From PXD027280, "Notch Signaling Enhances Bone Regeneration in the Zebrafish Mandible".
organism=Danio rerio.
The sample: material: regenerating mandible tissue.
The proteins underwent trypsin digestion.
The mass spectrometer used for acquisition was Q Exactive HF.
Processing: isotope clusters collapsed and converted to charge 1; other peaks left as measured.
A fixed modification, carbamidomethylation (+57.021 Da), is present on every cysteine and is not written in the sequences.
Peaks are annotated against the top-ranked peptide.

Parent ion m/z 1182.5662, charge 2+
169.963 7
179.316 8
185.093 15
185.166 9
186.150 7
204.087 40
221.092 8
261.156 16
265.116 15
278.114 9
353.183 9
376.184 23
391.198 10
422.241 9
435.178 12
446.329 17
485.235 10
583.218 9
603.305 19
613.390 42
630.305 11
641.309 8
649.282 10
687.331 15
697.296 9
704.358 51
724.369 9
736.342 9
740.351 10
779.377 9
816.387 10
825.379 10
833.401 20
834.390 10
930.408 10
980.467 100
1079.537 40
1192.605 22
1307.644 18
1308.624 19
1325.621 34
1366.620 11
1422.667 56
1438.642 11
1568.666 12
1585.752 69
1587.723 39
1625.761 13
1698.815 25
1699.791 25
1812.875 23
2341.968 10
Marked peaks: 261.156 y2, 278.114 int(YN), 376.184 y3, 391.198 int(YNL), 603.305 y5, 649.282 b6-NH3, 687.331 y6-NH3, 704.358 y6, 833.401 y7, 980.467 y8, 1079.537 y9, 1192.605 y10, 1307.644 y11, 1422.667 y12, 1585.752 y13, 1698.815 y14, 1812.875 y15
ID: VSTTYNLYDDLVFETNLDNK (0.99)
Intensity explained: 51%
Backbone bonds with an ion: 13 of 19
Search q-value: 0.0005
Neutral mass: 2363.118 Da